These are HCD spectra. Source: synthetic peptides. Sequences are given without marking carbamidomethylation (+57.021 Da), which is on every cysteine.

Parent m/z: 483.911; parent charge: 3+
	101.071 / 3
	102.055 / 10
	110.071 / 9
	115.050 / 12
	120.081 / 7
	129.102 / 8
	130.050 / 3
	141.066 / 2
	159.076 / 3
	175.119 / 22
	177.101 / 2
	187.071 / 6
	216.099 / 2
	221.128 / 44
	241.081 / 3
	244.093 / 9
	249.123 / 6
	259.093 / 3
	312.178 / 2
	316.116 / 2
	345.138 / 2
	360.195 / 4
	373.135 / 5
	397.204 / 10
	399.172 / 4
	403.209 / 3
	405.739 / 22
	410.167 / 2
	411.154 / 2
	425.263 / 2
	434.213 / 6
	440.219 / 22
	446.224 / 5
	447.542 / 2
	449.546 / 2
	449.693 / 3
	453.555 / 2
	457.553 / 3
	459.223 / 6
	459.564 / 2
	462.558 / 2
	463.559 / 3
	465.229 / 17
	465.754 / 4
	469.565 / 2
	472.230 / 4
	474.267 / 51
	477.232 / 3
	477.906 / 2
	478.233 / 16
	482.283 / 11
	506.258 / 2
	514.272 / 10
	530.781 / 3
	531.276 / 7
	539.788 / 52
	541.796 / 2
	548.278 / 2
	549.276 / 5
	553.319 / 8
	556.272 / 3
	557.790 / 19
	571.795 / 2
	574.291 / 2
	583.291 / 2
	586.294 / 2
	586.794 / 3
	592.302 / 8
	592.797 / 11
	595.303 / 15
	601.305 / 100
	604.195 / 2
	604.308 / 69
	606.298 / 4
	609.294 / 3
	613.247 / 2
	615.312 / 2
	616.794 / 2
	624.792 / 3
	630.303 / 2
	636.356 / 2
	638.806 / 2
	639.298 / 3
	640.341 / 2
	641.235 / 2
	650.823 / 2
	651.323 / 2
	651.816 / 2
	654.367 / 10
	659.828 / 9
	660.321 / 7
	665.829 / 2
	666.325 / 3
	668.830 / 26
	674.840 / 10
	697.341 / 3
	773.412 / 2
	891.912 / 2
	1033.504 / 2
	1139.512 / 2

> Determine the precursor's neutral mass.
From (m/z − 1.00728) × 3 we get 1448.711 Da.

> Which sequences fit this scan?
TFSSGSSRTVHQR
Posterior probability: 98%

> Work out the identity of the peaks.
Q immonium: 101.071
H immonium: 110.071
F immonium: 120.081
y1: 175.119
a2: 221.128
b2: 249.123
precursor-H2O^3: 477.906
precursor-NH3^3: 478.233
y9^2: 514.272
y10-NH3^2: 549.276
y10^2: 557.790
y11-H2O^2: 592.302
y11-NH3^2: 592.797
y11^2: 601.305
y12-H2O^2: 665.829
y12-NH3^2: 666.325
y12^2: 674.840

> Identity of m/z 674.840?
The signal at m/z 674.840 corresponds to y12^2, namely the last 12 residues (FSSGSSRTVHQR), charge 2+.

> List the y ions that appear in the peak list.
y1, y9, y10, y11 and y12.

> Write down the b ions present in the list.
b2.

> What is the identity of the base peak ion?
The m/z 601.305 peak is y11^2, meaning the last 11 residues (SSGSSRTVHQR), charge 2+.